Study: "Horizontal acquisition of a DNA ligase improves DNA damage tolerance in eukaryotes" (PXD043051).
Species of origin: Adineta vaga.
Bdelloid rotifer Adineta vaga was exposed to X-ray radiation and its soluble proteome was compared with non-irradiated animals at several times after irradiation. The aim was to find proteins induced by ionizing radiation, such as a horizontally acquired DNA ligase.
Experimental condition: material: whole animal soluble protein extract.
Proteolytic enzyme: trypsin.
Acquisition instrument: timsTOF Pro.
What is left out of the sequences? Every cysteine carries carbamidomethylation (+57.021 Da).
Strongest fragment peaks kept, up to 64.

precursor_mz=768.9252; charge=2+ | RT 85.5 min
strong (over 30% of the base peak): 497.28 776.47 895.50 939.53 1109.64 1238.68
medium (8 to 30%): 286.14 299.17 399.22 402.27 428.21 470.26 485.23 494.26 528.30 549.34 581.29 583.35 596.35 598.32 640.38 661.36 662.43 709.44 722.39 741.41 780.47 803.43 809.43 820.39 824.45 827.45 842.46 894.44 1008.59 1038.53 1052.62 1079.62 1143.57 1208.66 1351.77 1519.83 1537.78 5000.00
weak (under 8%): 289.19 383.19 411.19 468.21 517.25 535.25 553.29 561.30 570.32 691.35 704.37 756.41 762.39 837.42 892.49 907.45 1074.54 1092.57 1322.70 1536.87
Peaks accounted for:
  289.19 y3
  402.27 y4
  549.34 y5
  662.43 y6
  776.47 y7
  939.53 y8
  470.26 y8++
  1052.62 y9
  1109.64 y10
  1238.68 y11
  1351.77 y12
  299.17 b3
  428.21 b4
  485.23 b5
  598.32 b6
  411.19 b4-NH3
  468.21 b5-NH3
  581.29 b6-NH3
  570.32 a6
Leading candidate: ANIEGLYNIFLAAK
Conf.: very high
Modifications: none
Precursor mass error: +0.7 ppm
Explained intensity: 42%
Backbone bonds with an ion: 10 of 13
Order not shown by the fragments: A1-N2, A12-K14